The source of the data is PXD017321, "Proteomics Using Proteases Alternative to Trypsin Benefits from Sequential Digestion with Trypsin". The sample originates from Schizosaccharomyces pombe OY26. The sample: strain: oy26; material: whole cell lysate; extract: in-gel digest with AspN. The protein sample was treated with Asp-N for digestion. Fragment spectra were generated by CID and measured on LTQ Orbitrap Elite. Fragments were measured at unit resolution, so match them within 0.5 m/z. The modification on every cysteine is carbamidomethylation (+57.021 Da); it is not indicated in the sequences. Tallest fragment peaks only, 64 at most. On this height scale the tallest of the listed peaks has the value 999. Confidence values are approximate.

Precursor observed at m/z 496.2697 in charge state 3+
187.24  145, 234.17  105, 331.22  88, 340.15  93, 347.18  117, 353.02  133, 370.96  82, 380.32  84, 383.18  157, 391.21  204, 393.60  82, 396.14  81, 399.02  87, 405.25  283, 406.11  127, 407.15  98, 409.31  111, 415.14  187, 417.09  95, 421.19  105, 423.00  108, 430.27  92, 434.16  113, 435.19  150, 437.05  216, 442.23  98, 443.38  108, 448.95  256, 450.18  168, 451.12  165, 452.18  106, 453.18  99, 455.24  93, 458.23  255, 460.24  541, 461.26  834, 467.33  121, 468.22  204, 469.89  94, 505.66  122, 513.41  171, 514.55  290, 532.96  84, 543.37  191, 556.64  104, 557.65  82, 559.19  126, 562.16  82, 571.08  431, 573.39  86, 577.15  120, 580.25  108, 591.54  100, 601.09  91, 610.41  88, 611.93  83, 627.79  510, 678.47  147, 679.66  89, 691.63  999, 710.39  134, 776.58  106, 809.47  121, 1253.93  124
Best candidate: DSSHVALVSMLIKS
Conf.: 99%
Runners-up: none close
Modifications: none | Elemental formula: C64H111N17O21S | Matched intensity: 49% | Bond coverage: 8 of 13 | Protein match: Proliferating cell nuclear antigen (pcn1, Q03392) | Residues: 41-54 | Protein's organism: Schizosaccharomyces pombe | Precursor neutral mass: 1485.787 Da | Stretches of unproven order: S2-L7
Explained peaks:
187.24  145 "?", 234.17  105 "y2", 331.22  88 "?", 340.15  93 "?", 347.18  117 "y3", 353.02  133 "?", 370.96  82 "?", 380.32  84 "?", 383.18  157 "?", 391.21  204 "?", 393.60  82 "?", 396.14  81 "?", 399.02  87 "?", 405.25  283 "b8^2+", 406.11  127 "?", 407.15  98 "?", 409.31  111 "?", 415.14  187 "?", 417.09  95 "?", 421.19  105 "?", 423.00  108 "?", 430.27  92 "?", 434.16  113 "?", 435.19  150 "?", 437.05  216 "?", 442.23  98 "?", 443.38  108 "y4-NH3", 448.95  256 "b9^2+", 450.18  168 "?", 451.12  165 "?", 452.18  106 "?", 453.18  99 "?", 455.24  93 "?", 458.23  255 "y13^3+", 460.24  541 "y4", 461.26  834 "b13^3+", 467.33  121 "?", 468.22  204 "?", 469.89  94 "?", 505.66  122 "?", 513.41  171 "?", 514.55  290 "b10^2+", 532.96  84 "?", 543.37  191 "?", 556.64  104 "?", 557.65  82 "?", 559.19  126 "?", 562.16  82 "?", 571.08  431 "b11^2+", 573.39  86 "y5-H2O", 577.15  120 "?", 580.25  108 "?", 591.54  100 "y5", 601.09  91 "?", 610.41  88 "?", 611.93  83 "?", 627.79  510 "b12^2+", 678.47  147 "y6", 679.66  89 "?", 691.63  999 "b13^2+", 710.39  134 "b7", 776.58  106 "?", 809.47  121 "b8", 1253.93  124 "?"